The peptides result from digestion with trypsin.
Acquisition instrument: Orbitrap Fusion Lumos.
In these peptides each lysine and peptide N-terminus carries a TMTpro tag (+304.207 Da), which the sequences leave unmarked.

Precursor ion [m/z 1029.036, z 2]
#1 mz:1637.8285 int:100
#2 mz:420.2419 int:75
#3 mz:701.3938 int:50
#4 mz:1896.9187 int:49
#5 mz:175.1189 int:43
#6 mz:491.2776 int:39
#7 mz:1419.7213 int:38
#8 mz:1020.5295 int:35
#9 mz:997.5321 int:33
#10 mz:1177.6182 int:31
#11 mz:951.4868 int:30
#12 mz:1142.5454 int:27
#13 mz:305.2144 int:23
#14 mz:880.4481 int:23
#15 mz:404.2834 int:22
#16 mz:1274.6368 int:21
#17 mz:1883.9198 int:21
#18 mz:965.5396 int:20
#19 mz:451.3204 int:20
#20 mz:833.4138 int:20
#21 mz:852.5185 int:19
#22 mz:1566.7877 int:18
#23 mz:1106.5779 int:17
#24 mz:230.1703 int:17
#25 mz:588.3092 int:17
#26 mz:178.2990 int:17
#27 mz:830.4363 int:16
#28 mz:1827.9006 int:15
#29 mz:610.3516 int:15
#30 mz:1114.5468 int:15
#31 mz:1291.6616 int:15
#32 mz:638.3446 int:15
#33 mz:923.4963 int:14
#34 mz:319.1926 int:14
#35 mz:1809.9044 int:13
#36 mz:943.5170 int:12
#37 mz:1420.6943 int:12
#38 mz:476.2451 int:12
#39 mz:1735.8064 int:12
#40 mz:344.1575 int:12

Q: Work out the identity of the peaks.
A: y1 +R = 175.1189, y6 = 588.3092, y7 +L = 701.3938, y8 +E = 830.4363, y9 +L = 943.5170, y10 +Y = 1106.5779, y11 +A = 1177.6182, y12 +N = 1291.6616, y13 +Q = 1419.7213, y14 +F = 1566.7877, y15 +A = 1637.8285, b1 +D = 420.2419, b2 +A = 491.2776, b3 +F = 638.3446, b5 +QN = 880.4481, b6 +A = 951.4868, b7 +Y = 1114.5468, y3-17 = 344.1575, y12-17 = 1274.6368, a3 = 610.3516, precursor-17(2+) = 1020.5295, intact tag = 305.2144

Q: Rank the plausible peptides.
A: DAFQNAYLELGGLGER
Reliability: firm, 99%

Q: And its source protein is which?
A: Sodium/potassium-transporting ATPase subunit alpha-1 (Atp1a1, Q8VDN2), residues 536 to 551.

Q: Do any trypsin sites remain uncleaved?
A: There are none.

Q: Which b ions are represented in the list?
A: b1, b2, b3, b5, b6 and b7.